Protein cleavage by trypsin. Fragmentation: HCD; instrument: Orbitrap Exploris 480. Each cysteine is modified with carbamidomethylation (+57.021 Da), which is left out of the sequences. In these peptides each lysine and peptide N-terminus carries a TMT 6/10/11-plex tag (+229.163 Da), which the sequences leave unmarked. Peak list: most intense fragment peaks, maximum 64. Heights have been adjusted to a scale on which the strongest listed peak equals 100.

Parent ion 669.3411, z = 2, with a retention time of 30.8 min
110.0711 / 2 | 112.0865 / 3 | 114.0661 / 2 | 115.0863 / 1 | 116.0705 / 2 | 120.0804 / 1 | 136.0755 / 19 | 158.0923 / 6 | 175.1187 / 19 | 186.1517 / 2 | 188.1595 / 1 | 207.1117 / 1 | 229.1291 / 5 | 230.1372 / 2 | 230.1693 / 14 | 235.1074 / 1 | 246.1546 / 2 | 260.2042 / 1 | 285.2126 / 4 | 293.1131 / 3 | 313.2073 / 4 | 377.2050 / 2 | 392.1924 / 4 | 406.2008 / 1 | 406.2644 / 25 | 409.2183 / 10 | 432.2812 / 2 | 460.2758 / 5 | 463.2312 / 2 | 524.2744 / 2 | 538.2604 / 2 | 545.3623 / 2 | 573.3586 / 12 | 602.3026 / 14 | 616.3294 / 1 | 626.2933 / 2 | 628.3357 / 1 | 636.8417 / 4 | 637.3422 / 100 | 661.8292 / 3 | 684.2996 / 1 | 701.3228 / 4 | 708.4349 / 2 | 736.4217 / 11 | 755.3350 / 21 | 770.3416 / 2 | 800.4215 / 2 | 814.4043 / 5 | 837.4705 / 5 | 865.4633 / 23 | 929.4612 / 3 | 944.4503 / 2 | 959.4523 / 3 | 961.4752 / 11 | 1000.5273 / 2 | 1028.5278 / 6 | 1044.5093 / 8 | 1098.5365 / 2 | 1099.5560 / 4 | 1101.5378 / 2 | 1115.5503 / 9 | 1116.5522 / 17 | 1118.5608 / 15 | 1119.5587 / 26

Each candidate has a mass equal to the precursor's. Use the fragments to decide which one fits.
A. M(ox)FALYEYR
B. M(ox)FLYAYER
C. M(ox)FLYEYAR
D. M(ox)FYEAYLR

Candidate C: M(ox)FLYEYAR. Matched b and y ions stand at 5 for A, 8 for B, 11 for C and 5 for D.

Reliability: 99%
Annotation:
* 175.1187 = y1
* 246.1546 = y2
* 409.2183 = y3
* 538.2604 = y4
* 701.3228 = y5
* 814.4043 = y6
* 961.4752 = y7
* 377.2050 = b1
* 524.2744 = b2
* 800.4215 = b4
* 929.4612 = b5
* 158.0923 = y1-NH3
* 229.1291 = y2-NH3
* 392.1924 = y3-NH3
* 684.2996 = y5-NH3
* 944.4503 = y7-NH3
* 460.2758 = b2-CH4SO
* 573.3586 = b3-CH4SO
* 736.4217 = b4-CH4SO
* 865.4633 = b5-CH4SO
* 1028.5278 = b6-CH4SO
* 1099.5560 = b7-CH4SO
* 637.3422 = precursor-CH4SO++
* 112.0865 = imm. R-NH3
* 120.0804 = imm. F
* 136.0755 = imm. Y
* 230.1693 = tag ion